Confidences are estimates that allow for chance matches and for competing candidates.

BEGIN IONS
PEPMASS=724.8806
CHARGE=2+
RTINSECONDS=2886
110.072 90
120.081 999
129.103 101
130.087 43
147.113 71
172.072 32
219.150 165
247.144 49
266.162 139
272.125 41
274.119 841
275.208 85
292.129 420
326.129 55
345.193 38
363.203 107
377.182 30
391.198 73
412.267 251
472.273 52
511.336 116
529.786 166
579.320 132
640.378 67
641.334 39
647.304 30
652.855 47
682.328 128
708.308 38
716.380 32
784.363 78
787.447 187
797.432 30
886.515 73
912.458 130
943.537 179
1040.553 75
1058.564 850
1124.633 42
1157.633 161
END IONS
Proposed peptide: GSFVN(+0.98)GVFEVHKK
Assignment confidence: high
PTMs: deamidation on N5; Molecular formula: C67H101N17O19; Monoisotopic mass: 1447.7460 Da; Mass error: +0.5 ppm; Intensity explained: 89%; Backbone bonds with an ion: 11 of 12; Taxon: Homo sapiens; Order not fixed by the main ion series: G1-S2
Fragment ions: 147.113 -> y1 | 275.208 -> y2 | 412.267 -> y3 | 511.336 -> y4 | 640.378 -> y5 | 787.447 -> y6 | 886.515 -> y7 | 943.537 -> y8 | 472.273 -> y8^2+ | 1058.564 -> y9 | 529.786 -> y9^2+ | 1157.633 -> y10 | 579.320 -> y10^2+ | 652.855 -> y11^2+ | 292.129 -> b3 | 391.198 -> b4 | 129.103 -> y1-H2O | 130.087 -> y1-NH3 | 1040.553 -> y9-H2O | 274.119 -> b3-H2O | 363.203 -> a4 | 219.150 -> int FV-CO | 247.144 -> int FV | 266.162 -> int HK | 272.125 -> int VN(+0.98)G | 110.072 -> imm(H) | 120.081 -> imm(F)

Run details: Species of origin: Homo sapiens. The sample: material: bladder tissue; method: LC-MS/MS, Q Exactive HF. The enzyme used for digestion was trypsin. Peptides were fragmented with HCD.